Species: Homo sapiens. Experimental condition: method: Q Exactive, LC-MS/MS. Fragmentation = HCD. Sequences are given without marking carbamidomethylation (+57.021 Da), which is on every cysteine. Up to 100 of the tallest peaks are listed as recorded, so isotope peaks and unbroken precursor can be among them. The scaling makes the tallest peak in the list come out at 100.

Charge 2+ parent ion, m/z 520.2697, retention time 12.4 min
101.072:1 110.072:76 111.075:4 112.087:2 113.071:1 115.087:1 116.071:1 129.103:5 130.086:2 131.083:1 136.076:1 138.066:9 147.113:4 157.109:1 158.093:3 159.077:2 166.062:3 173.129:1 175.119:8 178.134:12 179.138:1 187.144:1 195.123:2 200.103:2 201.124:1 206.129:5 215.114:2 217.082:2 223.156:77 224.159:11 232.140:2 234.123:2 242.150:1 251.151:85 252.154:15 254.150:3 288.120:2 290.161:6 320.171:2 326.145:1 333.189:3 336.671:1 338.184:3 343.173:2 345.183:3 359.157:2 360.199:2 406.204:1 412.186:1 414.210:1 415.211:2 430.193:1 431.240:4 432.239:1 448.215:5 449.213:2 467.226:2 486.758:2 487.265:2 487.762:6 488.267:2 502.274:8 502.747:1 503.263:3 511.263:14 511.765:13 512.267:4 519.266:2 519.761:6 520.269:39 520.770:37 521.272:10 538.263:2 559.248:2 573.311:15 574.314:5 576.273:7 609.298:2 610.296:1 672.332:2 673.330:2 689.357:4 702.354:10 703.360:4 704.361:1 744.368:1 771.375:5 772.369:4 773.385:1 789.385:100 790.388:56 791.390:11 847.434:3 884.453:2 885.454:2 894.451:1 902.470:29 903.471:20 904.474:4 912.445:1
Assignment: HLSEAAAQGR
Assignment confidence: near certain
PTMs: none
Molecular formula: C42H70N16O15
Precursor error: +4.0 ppm
Matched intensity: 84%
Bond coverage: 9 of 9
Neutral mass: 1038.525 Da
Order not fixed by the main ion series: none
Peak identities: 101.072 (Imm-Q); 110.072 (Imm-H); 111.075 (Imm-H isotope); 112.087 (Imm-R-17); 157.109 (y1-18); 158.093 (y1-17); 173.129 (int LS-28); 175.119 (y1); 200.103 (int AQ); 201.124 (int LS); 215.114 (y2-17); 217.082 (int SE); 223.156 (a2); 224.159 (a2 isotope); 232.140 (y2); 251.151 (b2); 252.154 (b2 isotope); 288.120 (int SEA); 320.171 (b3-18); 338.184 (b3); 343.173 (y3-17); 359.157 (int SEAA); 360.199 (y3); 414.210 (y4-17); 431.240 (y4); 432.239 (y4 isotope); 449.213 (b4-18); 467.226 (b4); 502.274 (y5); 511.263 (parent-18^2+); 511.765 (parent-18^2+ isotope); 512.267 (parent-18^2+ 2nd isotope); 520.269 (parent^2+); 520.770 (parent^2+ isotope); 521.272 (parent^2+ 2nd isotope); 538.263 (b5); 573.311 (y6); 574.314 (y6 isotope); 609.298 (b6); 702.354 (y7); 703.360 (y7 isotope); 704.361 (y7 2nd isotope); 771.375 (y8-18); 789.385 (y8); 790.388 (y8 isotope); 791.390 (y8 2nd isotope); 884.453 (y9-18); 885.454 (y9-18 isotope); 902.470 (y9); 903.471 (y9 isotope); 904.474 (y9 2nd isotope)